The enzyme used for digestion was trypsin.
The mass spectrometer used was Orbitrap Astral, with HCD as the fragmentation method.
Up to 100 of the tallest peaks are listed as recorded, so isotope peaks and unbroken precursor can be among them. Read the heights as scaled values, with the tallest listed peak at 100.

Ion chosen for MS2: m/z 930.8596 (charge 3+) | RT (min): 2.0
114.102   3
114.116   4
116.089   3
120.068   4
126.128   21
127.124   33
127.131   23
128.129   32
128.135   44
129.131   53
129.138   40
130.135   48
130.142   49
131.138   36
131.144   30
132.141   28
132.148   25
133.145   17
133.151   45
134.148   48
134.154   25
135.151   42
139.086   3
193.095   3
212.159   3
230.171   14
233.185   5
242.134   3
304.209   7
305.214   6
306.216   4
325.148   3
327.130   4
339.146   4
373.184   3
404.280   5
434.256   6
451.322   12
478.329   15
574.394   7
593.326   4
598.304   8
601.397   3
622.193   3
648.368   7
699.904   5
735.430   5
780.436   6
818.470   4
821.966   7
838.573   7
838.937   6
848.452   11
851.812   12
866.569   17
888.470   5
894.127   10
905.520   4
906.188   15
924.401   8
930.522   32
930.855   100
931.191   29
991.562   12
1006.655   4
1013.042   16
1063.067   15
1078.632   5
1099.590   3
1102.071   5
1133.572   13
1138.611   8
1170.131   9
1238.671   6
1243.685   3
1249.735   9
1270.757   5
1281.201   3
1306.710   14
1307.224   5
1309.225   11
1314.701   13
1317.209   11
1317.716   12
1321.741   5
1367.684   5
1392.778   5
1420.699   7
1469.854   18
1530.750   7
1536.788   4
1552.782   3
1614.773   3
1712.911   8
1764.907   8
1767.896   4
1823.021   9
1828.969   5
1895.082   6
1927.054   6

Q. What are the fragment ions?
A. tag reporter at 126.128 | tag reporter at 127.124 | tag reporter at 127.131 | tag reporter at 128.129 | tag reporter at 128.135 | tag reporter at 129.131 | tag reporter at 129.138 | tag reporter at 130.135 | tag reporter at 130.142 | tag reporter at 131.138 | tag reporter at 131.144 | tag reporter at 132.141 | tag reporter at 132.148 | tag reporter at 133.145 | tag reporter at 133.151 | tag reporter at 134.148 | tag reporter at 134.154 | tag reporter at 135.151 | cleaved tag at 305.214 | b1 at 434.256 | y1 at 451.322 | y7++ at 699.904 | y8++ at 735.430 | y4 at 780.436 | a2 at 838.573 | y10-NH3++ at 848.452 | b2 at 866.569 | parent+++ at 930.855 | parent+++ M+1 at 931.191 | b4 at 1078.632 | y13-H2O++ at 1170.131 | b6 at 1321.741 | b7 at 1392.778 | y8 at 1469.854 | y10 at 1712.911

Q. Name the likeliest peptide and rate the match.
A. (tmtpro)-EK(tmtpro)PDQDAEGK(tmtpro)AEEK(tmtpro)
Certainty: 99%

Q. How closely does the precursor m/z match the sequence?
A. The mass error is +0.6 ppm, as the calculated m/z is 930.8591.

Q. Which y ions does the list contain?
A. y1, y4, y7, y8 and y10.